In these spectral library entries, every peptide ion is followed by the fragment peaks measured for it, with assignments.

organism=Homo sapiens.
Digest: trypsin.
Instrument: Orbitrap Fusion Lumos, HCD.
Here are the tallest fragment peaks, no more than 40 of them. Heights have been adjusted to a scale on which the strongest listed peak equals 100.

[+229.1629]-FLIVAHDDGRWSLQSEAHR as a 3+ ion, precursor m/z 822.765
110.071 = 20 = immonium H
120.081 = 6 = immonium F
121.412 = 4
134.278 = 6
134.821 = 5
136.076 = 12
151.958 = 5
157.394 = 6
175.119 = 28 = y1
178.314 = 31
178.334 = 100
230.170 = 76 = whole tag
260.372 = 8
282.181 = 8
376.276 = 13
377.237 = 12 = b1
383.214 = 10 = y3
490.322 = 19 = b2
603.405 = 21 = b3
663.838 = 41 = y11++
678.371 = 8
702.475 = 23 = b4
721.348 = 20 = y12++
773.508 = 15 = b5
776.679 = 8
803.075 = 8
817.091 = 17 = p-NH3+++
932.456 = 10 = y16++
966.495 = 9
1042.528 = 15 = b16++
1078.549 = 9
1113.531 = 18 = y9
1146.596 = 8 = b18++
1155.068 = 9
1155.583 = 18
1177.568 = 9
1487.744 = 14
1489.734 = 12
Estimated confidence: very high

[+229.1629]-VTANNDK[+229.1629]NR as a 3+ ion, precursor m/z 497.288
158.092 = 4 = y1-NH3
175.119 = 19 = y1
178.327 = 6
230.170 = 46 = whole tag
244.140 = 4
272.135 = 6 = y2-NH3
301.244 = 9 = a1
323.714 = 39 = y3++
329.239 = 14 = b1
430.287 = 15 = b2
482.615 = 7
486.323 = 6
491.293 = 12
491.614 = 22 = p-NH3+++
501.323 = 12 = b3
530.790 = 5 = y7++
581.312 = 22 = y8++
587.354 = 4
601.351 = 8 = b7++
615.365 = 11 = b4
629.393 = 4 = y3-NH3
630.846 = 13
644.372 = 5
658.358 = 19
659.356 = 24
666.364 = 4
666.865 = 28
667.368 = 65
667.870 = 100
729.410 = 4 = b5
844.434 = 21 = b6
1005.490 = 4
1006.498 = 6
1160.597 = 3
1161.608 = 7 = y8
1162.596 = 6
1175.594 = 4
1177.597 = 9
1179.609 = 17
1181.602 = 6
Estimated confidence: very high

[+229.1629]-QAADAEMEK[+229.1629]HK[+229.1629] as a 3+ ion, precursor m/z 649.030
110.070 = 6 = immonium H
136.075 = 9
173.148 = 6
175.117 = 6
178.318 = 6
230.169 = 52 = whole tag
330.233 = 6 = a1
358.227 = 19 = b1
376.275 = 23 = y1
429.265 = 10 = b2
435.799 = 14 = y3++
473.326 = 6
500.310 = 9
513.332 = 15 = y2
565.841 = 11 = y5++
615.329 = 26 = b4
640.374 = 12
643.029 = 9 = p-H2O+++
665.880 = 29 = y7++
686.370 = 5 = b5
690.327 = 6
716.875 = 10 = b9++
730.426 = 7
758.910 = 9 = y9++
771.404 = 5
785.409 = 13 = b10++
794.425 = 30 = y10++
813.135 = 7
815.407 = 14 = b6
858.462 = 13
885.972 = 10
886.972 = 14
890.445 = 8
894.482 = 36
894.982 = 69
895.483 = 100
1075.493 = 9 = b8
1140.643 = 9
1174.639 = 5
1634.835 = 6
Estimated confidence: very high

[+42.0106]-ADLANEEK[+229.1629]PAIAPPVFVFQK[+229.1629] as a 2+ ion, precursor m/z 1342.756
178.317 = 6
178.336 = 8
230.169 = 61 = whole tag
294.180 = 7 = internal PPV
313.243 = 8
342.165 = 11 = b3
376.274 = 20 = y1
413.203 = 9 = b4
441.247 = 9 = internal PPVF
487.307 = 7 = y2-NH3
504.333 = 26 = y2
540.314 = 7 = internal PPVFV
651.402 = 34 = y3
687.383 = 5 = internal PPVFVF
710.478 = 6
750.467 = 15 = y4
897.536 = 19 = y5
950.595 = 23 = y13++
968.559 = 5
1015.110 = 10 = y14++
1079.625 = 7 = y15++
1082.609 = 6
1093.662 = 12 = y7
1114.592 = 29 = a8
1136.658 = 13 = y16++
1142.587 = 71 = b8
1172.198 = 4
1190.712 = 100 = y8
1228.711 = 7 = y18++
1239.639 = 6 = b9
1261.750 = 35 = y9
1282.689 = 7 = a10
1310.683 = 18 = b10
1333.730 = 6
1374.841 = 7 = y10
1395.762 = 8 = a11
1423.760 = 23 = b11
1466.797 = 4 = a12
1494.801 = 36 = b12
1542.925 = 31 = y12
Estimated confidence: very high

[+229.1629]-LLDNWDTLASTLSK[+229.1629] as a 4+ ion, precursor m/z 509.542
120.080 = 10
141.102 = 7
159.091 = 45 = immonium W
169.097 = 9
178.319 = 14
178.339 = 10
187.143 = 14 = internal TL-CO
215.138 = 8 = internal TL
230.169 = 24 = whole tag
283.140 = 8
312.155 = 12
343.255 = 12 = b1
376.275 = 53 = y1
413.738 = 6
456.338 = 13 = b2
463.307 = 100 = y2
475.343 = 17
485.249 = 8
526.766 = 9
535.772 = 8
544.284 = 9
571.364 = 34 = b3
576.391 = 26 = y3
577.823 = 9
606.384 = 11
607.388 = 13
608.382 = 7
677.439 = 8 = y4
685.406 = 54 = b4
728.447 = 14
733.349 = 14
735.444 = 6
764.472 = 9 = y5
840.431 = 8
846.439 = 6
849.485 = 7
871.469 = 7
986.512 = 8 = b6
1069.545 = 11 = b7-H2O
1087.561 = 9 = b7
Estimated confidence: very high